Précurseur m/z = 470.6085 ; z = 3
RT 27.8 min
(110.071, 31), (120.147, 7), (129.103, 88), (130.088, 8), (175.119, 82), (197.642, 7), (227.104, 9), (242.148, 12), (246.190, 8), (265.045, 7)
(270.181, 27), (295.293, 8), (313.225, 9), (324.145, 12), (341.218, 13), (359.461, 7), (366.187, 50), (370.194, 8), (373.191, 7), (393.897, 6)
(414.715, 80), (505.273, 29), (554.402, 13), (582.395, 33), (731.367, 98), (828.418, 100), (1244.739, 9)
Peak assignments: 175.119 (y1 +R), 505.273 (y4 +KSD), 731.367 (y6 +PE), 366.187 (y6^2), 828.418 (y7 +P), 414.715 (y7^2), 582.395 (b6), 554.402 (a6), 227.104 (int(PE)), 242.148 (int(AGL)), 270.181 (int(GLV)), 341.218 (int(AGLV))
Matches:
* KAGLVIPPEKSDR, probability 0.90
Modifications: none; Formula: C62H108N18O19; Theoretical neutral mass: 1408.8038 Da; Precursor error: -0.1 ppm; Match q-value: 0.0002; Taxon: Homo sapiens

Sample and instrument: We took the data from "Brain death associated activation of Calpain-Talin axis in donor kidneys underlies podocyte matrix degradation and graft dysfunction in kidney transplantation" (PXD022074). The biological material was derived from Homo sapiens. The sample: run type: fraction series; material: kidney cortex biopsy, pooled; fraction: gel slice 17. Enzymatic digestion was performed using trypsin. Instrument = Q Exactive HF.